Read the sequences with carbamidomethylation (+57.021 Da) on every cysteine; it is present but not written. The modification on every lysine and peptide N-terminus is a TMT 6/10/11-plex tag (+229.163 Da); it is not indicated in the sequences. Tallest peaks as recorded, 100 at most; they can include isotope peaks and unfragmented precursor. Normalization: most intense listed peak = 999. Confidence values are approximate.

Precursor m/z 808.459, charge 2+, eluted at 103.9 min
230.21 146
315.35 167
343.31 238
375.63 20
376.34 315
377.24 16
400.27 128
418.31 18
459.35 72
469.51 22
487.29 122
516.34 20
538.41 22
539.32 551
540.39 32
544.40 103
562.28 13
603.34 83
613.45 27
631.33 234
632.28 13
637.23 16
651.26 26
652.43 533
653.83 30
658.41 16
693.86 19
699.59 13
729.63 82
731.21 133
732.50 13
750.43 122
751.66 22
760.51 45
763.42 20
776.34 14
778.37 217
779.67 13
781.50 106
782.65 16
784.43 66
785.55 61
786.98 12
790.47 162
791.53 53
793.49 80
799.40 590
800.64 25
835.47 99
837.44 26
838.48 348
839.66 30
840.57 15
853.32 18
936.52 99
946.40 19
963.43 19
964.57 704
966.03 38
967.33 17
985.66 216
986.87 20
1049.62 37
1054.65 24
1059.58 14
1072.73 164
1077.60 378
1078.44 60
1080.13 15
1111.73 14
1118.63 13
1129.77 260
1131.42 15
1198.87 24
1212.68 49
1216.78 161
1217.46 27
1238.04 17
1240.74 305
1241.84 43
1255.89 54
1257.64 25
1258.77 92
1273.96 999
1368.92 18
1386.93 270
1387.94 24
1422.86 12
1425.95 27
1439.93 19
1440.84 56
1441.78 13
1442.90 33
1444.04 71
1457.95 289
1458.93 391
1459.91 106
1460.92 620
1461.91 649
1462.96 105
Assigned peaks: y1 = 376.34 | y2 = 539.32 | y3 = 652.43 | y4 = 781.50 | y5 = 838.48 | y6 = 985.66 | y7 = 1072.73 | y8 = 1129.77 | y9 = 1216.78 | y10 = 1273.96 | b1 = 343.31 | b2 = 400.27 | b3 = 487.29 | b4 = 544.40 | b5 = 631.33 | b6 = 778.37 | b7 = 835.47 | b8 = 964.57 | b9 = 1077.60 | b10 = 1240.74 | y7-H2O = 1054.65 | y9-H2O = 1198.87 | y10-H2O = 1255.89 | b3-H2O = 469.51 | b5-H2O = 613.45 | b6-H2O = 760.51 | a1 = 315.35 | a3 = 459.35 | a4 = 516.34 | a5 = 603.34 | a6 = 750.43 | a8 = 936.52 | a9 = 1049.62 | a10 = 1212.68 | p-H2O++ = 799.40 | y1 M+1 = 377.24 | y2 M+1 = 540.39 | b5 M+1 = 632.28 | y4 M+1 = 782.65 | y5 M+1 = 839.66 | b9 M+1 = 1078.44 | b10 M+1 = 1241.84
Peptide: IGSGSFGEIYK
P(correct): 0.99
Intensity explained: 65%
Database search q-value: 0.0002
Stretches of unproven order: none

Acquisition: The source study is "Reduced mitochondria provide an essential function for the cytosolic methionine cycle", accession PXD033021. Material from Paratrimastix pyriformis was analysed. The study maps the subcellular proteome of the free-living anaerobic flagellate Paratrimastix pyriformis, which has reduced mitochondria, using LOPIT. Differential centrifugation fractions were TMT-labelled, pooled into one multiplex and split into high-pH reversed-phase fractions, to assign proteins to organelles including those of one-carbon folate metabolism. Sample conditions: material: cells; tmt channels: differential centrifugation subcellular fractions (LOPIT). Protein cleavage by trypsin. The instrument was Orbitrap Fusion, and the fragmentation method was CID. Fragment masses are of low resolution, good to about 0.5 m/z.